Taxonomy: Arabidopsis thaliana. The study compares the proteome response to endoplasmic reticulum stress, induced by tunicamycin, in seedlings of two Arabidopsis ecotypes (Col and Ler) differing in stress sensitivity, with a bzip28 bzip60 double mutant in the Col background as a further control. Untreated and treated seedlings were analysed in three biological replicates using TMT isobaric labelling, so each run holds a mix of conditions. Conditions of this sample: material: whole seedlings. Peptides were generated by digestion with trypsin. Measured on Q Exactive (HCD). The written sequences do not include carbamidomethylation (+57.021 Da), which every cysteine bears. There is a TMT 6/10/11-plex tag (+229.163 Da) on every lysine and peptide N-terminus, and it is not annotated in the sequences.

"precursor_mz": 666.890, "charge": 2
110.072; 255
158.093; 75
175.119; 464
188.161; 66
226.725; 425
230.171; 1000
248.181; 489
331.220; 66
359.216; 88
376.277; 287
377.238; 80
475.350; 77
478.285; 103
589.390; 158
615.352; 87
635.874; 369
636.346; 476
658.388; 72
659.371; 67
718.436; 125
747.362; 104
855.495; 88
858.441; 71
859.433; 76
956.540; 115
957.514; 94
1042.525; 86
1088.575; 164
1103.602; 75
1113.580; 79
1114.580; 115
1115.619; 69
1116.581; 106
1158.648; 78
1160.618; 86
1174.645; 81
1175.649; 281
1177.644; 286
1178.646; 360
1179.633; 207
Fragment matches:
- y1 +K, 376.28
- y2 +V, 475.35
- y3 +N, 589.39
- y4 +E, 718.44
- y5 +H, 855.50
- y6 +T, 956.54
- b1 +F, 377.24
- b2 +T, 478.29
- b3 +H, 615.35
- b5 +EN, 858.44
- b6 +V, 957.51
- parent-NH3 2+, 658.39
- imm H, 110.07
- tag ion, 230.17
- b5 iso1, 859.43
Peptide call: FTHENVK
Reliability: confident, 99%
Molecular formula: C55[13C]8H99N13[15N]2O16; Theoretical neutral mass: 1331.7603 Da; Share of listed intensity explained: 36%; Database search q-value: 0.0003